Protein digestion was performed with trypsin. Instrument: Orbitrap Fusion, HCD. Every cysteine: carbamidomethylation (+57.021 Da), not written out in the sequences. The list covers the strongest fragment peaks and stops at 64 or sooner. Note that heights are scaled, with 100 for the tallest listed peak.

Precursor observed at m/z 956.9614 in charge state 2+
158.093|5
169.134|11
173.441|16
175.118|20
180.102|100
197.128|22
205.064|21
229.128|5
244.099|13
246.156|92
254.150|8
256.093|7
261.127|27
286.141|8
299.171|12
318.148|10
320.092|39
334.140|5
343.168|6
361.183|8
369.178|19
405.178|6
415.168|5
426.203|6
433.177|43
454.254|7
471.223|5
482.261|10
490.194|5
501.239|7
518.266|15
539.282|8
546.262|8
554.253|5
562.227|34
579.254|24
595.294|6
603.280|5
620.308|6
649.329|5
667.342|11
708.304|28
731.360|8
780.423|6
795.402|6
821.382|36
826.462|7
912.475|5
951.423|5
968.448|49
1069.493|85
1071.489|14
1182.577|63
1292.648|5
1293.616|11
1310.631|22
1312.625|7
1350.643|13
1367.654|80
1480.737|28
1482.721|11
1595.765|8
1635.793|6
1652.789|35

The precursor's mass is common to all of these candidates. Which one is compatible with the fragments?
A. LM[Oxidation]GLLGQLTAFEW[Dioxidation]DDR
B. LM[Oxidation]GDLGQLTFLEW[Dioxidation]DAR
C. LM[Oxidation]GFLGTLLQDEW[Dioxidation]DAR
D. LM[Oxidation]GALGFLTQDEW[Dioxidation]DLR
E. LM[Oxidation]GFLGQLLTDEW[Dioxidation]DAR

LM[Oxidation]GDLGQLTFLEW[Dioxidation]DAR, candidate B. The number of matched b and y ions is 6 for A, 19 for B, 9 for C, 5 for D and 9 for E.

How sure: 90%
Matched peaks:
158.093,y1-NH3
175.118,y1
197.128,b2-CH4SO
205.064,M[Oxidation]G internal
229.128,y2-NH3
246.156,y2
254.150,b3-CH4SO
261.127,b2
286.141,GDL internal
299.171,LGQ internal
318.148,b3
320.092,M[Oxidation]GD internal
343.168,y3-H2O
361.183,y3
369.178,b4-CH4SO
405.178,a4
415.168,b4-H2O
433.177,b4
482.261,b5-CH4SO
518.266,a5
539.282,b6-CH4SO
546.262,b5
562.227,y4-NH3
579.254,y4
603.280,b6
667.342,b7-CH4SO
708.304,y5
780.423,b8-CH4SO
821.382,y6
951.423,y7-NH3
968.448,y7
1069.493,y8
1182.577,y9
1293.616,y10-NH3
1310.631,y10
1350.643,y11-NH3
1367.654,y11
1480.737,y12
1595.765,y13
1652.789,y14